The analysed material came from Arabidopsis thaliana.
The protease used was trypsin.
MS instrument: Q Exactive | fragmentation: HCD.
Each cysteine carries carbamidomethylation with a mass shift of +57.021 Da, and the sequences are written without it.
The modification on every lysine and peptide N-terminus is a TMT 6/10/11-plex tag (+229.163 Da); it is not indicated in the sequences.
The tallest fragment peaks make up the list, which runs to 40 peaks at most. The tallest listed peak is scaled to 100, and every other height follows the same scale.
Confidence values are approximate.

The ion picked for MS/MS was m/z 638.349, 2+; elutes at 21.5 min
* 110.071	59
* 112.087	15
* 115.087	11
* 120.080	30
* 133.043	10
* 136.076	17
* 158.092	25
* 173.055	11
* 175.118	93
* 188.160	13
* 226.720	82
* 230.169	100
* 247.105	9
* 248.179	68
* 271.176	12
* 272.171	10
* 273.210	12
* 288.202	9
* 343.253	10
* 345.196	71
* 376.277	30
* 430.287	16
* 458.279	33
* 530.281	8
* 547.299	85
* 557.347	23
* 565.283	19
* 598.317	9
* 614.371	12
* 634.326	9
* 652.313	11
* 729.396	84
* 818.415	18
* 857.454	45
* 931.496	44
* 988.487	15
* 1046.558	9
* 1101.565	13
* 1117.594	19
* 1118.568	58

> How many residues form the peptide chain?
Length: 9 residues.

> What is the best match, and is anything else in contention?
DIVGDQMLR
Probability: 99%
Runners-up: none in contention

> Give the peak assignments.
y1 175.118, y2 288.202, y4 547.299, y7 818.415, y8 931.496, b1 345.196, b2 458.279, b3 557.347, b4 614.371, b5 729.396, b6 857.454, b7 988.487, b8 1101.565, y1-NH3 158.092, y2-NH3 271.176, a2 430.287, int. GD 173.055, immonium R-NH3 112.087, intact tag 230.169